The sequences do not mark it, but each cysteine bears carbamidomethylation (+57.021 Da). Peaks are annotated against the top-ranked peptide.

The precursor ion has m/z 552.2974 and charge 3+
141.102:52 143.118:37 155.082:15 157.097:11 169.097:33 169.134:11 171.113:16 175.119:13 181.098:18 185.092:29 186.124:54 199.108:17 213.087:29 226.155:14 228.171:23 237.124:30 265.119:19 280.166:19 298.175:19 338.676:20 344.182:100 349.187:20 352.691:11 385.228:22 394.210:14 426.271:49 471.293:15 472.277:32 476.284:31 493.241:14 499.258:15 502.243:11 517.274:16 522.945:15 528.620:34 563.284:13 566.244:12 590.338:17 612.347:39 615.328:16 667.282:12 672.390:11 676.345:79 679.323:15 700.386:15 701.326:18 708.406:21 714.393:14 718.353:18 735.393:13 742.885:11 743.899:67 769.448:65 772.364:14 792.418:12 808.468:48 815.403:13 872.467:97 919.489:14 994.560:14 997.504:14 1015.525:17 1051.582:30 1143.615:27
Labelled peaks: 141.102: a2 | 169.097: b2 | 280.166: int PTV-H2O | 298.175: int PTV | 344.182: y3 | 349.187: int GYK | 385.228: y7++ | 426.271: int PTVK | 472.277: y4 | 528.620: y15+++ | 590.338: y11++ | 672.390: y6 | 700.386: y13++ | 735.393: y14-NH3++ | 743.899: y14++ | 769.448: y7 | 792.418: y15++ | 994.560: y9 | 1051.582: y10
Best match: APSGYKGPQPTVKPDL [0.99]
Modified residues: none | Formula: C75H119N19O23 | Calculated mass: 1653.8726 Da | Cleavages seen: 10 of 15 | Protein's organism: Mus musculus | Observed mass: 1653.870 Da | Order not fixed by the main ion series: G4-Y5, P8-Q9, T11-V12, P14-L16

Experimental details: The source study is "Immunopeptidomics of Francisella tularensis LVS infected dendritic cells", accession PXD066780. Was there a digestion step? No, the peptides were measured without protease treatment. Instrument | Q Exactive.